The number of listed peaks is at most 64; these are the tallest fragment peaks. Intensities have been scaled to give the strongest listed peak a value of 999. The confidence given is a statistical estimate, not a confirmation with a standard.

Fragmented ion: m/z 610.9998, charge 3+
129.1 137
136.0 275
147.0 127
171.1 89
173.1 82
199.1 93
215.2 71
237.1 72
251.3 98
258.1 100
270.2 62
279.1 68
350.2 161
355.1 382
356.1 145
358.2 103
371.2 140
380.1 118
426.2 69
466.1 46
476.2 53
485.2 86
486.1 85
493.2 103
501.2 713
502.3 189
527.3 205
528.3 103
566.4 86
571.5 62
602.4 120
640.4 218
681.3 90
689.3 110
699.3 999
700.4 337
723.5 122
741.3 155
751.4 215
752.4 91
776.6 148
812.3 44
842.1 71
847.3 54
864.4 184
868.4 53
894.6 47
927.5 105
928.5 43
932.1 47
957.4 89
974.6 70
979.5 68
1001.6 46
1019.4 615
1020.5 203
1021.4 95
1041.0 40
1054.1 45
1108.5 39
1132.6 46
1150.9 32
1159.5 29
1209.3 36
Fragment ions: y(1)-H2O+ = 129.1 | imm Y = 136.0 | y(1)+ = 147.0 | y(5)++ = 251.3 | b(2)+ = 258.1 | y(7)++ = 350.2 | b(3)+ = 371.2 | y(5)+ = 501.2 | y(5)+ M+1 = 502.3 | b(5)+ = 527.3 | y(6)+ = 602.4 | b(6)+ = 640.4 | y(7)-H2O+ = 681.3 | y(7)+ = 699.3 | y(7)+ M+1 = 700.4 | b(7)-H2O+ = 723.5 | y(8)+ = 812.3 | y(9)+ = 927.5 | y(9)+ M+1 = 928.5 | b(9)+ = 1019.4 | b(9)+ M+1 = 1020.5 | b(10)+ = 1132.6
Call: KELGVITYDIPTPAGEK
Conf.: 50%
Also possible: KEIGVITYDIPTPAGEK - 50%
Observed mass: 1829.978 Da

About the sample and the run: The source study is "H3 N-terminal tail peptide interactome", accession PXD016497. Organism: Xenopus laevis. Protease for the digest: trypsin. Spectra were recorded on Orbitrap Fusion using HCD fragmentation. Expect fragment mass errors of up to 0.5 m/z.